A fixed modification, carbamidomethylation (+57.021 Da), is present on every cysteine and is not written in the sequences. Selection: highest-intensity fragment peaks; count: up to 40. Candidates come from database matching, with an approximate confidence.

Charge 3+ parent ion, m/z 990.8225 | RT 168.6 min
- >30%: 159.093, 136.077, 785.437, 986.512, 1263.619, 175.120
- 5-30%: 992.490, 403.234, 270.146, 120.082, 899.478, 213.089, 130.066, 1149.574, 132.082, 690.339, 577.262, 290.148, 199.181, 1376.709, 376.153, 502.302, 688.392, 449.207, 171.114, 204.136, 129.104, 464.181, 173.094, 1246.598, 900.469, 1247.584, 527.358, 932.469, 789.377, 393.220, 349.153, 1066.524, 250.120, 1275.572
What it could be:
1. IIDGYQIETPDYWLNYSNPWVIDR 99%
Modified residues: none; Theoretical neutral mass: 2969.4236 Da; Share of listed intensity explained: 68%; Protein match: Alpha-1,4 glucan phosphorylase (GPH1, A0A1D8PQQ3); Residues: 219-242; Species: Candida albicans; Neutral mass: 2969.446 Da; Residues the ladder does not order: I1-E8, T9-W13, P19-W20
Fragment annotation:
| m/z | ion |
|---|---|
| 175.120 | y1 |
| 290.148 | y2 |
| 403.234 | y3 |
| 502.302 | y4 |
| 785.437 | y6 |
| 393.220 | y6++ |
| 899.478 | y7 |
| 986.512 | y8 |
| 1149.574 | y9 |
| 1263.619 | y10 |
| 1376.709 | y11 |
| 932.469 | b8 |
| 1246.598 | y10-NH3 |
| 199.181 | a2 |
| 213.089 | PD internal |
| 349.153 | GYQ internal |
| 376.153 | PDY internal |
| 449.207 | IDGY internal |
| 464.181 | DGYQ internal |
| 136.077 | Y immonium |
| 159.093 | W immonium |

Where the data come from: Species of origin: Candida albicans. Recorded for this sample: material: isolated mitochondria; extract: FASP trypsin digest. The enzyme used for digestion was trypsin. These are HCD spectra acquired on LTQ Orbitrap Elite.